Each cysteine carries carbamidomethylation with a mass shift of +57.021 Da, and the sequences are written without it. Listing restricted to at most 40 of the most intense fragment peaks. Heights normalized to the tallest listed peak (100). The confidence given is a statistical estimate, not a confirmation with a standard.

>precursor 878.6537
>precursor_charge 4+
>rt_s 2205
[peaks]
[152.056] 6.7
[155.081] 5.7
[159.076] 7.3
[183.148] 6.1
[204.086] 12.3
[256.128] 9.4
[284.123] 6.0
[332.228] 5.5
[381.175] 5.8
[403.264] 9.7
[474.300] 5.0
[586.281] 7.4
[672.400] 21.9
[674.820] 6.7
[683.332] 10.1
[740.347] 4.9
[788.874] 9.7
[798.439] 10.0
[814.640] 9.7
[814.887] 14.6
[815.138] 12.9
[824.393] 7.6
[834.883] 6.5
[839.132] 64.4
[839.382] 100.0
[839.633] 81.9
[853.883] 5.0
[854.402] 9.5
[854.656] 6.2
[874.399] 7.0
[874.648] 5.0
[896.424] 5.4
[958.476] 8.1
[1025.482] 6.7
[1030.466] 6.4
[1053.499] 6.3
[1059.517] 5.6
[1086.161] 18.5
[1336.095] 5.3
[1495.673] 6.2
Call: TGPPADSSKPIGPDDAIDALSSDFTCGS[Phospho]PTAAGKK
Match probability: 90%
Molecular formula: C145H232N39O58PS | Monoisotopic mass: 3510.5862 Da | Explained intensity: 72% | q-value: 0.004 | Order taken from the database: T1-G2, P4-K9, P10-C26, G27-S28, P29-T30, G33-K35
Fragment matches: 839.382 is y33⁴⁺ M+1; 839.633 is y33⁴⁺ M+2; 839.132 is y33⁴⁺; 672.400 is y7; 1086.161 is y32³⁺; 798.439 is y9-H3PO4; 403.264 is y4; 256.128 is b3; 958.476 is y10-H3PO4; 586.281 is internal PADSSK; 159.076 is b2; 874.399 is p-NH3⁴⁺; 1495.673 is y15-H3PO4; 284.123 is internal PAD; 381.175 is internal PPAD; 1059.517 is y11-H3PO4; 332.228 is y3; 896.424 is y9; 1336.095 is y26²⁺; 474.300 is y5; 874.648 is p-NH3⁴⁺ M+1

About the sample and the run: Digestion protease: trypsin. Fragmented by HCD.